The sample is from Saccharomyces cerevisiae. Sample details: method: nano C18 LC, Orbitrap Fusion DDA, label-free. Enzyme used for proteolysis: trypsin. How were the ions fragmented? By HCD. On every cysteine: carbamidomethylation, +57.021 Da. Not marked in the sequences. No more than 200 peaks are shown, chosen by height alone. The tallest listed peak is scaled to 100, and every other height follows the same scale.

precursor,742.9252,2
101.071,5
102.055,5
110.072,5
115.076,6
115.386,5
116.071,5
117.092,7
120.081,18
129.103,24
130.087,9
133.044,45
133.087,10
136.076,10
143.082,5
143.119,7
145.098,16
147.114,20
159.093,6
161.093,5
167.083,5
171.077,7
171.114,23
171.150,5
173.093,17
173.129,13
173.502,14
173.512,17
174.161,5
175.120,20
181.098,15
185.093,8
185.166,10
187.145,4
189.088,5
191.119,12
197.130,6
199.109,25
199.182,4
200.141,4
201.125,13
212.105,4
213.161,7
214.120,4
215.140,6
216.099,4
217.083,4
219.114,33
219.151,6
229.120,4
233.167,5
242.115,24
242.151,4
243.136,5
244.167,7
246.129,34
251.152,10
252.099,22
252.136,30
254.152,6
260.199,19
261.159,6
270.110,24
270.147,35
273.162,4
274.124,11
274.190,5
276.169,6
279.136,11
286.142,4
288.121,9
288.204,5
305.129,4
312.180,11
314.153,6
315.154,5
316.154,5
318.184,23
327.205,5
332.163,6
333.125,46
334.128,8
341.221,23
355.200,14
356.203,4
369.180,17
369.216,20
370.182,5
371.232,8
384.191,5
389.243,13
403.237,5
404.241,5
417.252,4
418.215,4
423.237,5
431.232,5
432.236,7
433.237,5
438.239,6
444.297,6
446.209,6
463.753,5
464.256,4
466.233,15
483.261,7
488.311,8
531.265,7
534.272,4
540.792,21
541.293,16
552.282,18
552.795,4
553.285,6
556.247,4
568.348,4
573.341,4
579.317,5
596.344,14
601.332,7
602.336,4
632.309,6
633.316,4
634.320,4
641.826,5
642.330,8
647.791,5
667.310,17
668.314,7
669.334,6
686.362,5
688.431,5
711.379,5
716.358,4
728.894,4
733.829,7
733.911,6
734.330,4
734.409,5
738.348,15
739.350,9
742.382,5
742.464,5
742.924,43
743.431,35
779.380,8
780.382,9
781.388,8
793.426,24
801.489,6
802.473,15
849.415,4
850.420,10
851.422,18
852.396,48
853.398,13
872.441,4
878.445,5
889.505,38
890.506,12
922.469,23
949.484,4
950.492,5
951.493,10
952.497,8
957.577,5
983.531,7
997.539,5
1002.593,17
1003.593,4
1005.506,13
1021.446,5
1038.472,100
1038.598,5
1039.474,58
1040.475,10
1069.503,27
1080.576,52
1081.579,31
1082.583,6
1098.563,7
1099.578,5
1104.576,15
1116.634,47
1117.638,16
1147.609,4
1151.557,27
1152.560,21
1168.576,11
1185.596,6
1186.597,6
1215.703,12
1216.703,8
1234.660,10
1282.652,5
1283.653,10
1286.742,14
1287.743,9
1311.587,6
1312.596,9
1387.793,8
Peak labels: y1+ (147.114) | y2+ (260.199) | y3+ (389.243) | y4+ (488.311) | y6+ (688.431) | y7+ (802.473) | y8+ (889.505) | y9+ (1002.593) | y10+ (1116.634) | y11+ (1215.703) | y12+ (1286.742) | y13+ (1387.793) | b2+ (199.109) | b3+ (270.147) | b4+ (369.216) | b5+ (483.261) | b6+ (596.344) | b10+ (997.539) | y1-H2O+ (129.103) | y1-NH3+ (130.087) | y3-H2O+ (371.232) | b2-H2O+ (181.098) | b3-H2O+ (252.136) | b5-NH3+ (466.233) | b6-NH3+ (579.317) | a2+ (171.114) | a3+ (242.151) | a4+ (341.221) | a6+ (568.348) | prec++ (742.924) | internal-VNL (327.205) | immonium E (102.055) | prec++ M+1 (743.431) | y8+ M+1 (890.506) | y9+ M+1 (1003.593) | y10+ M+1 (1117.638) | y11+ M+1 (1216.703) | y12+ M+1 (1287.743)
Hits:
  PTAVNLSNSLVEIK, almost certain
Elemental formula: C65H113N17O22 | Calculated monoisotopic mass: 1483.8246 Da | Matched intensity: 27% | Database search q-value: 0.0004 | Protein: Methylthioribose-1-phosphate isomerase (MRI1, Q06489) | Protein positions: 107-120 | Species: Saccharomyces cerevisiae | Neutral mass: 1483.836 Da | Residues the ladder does not order: S9-L10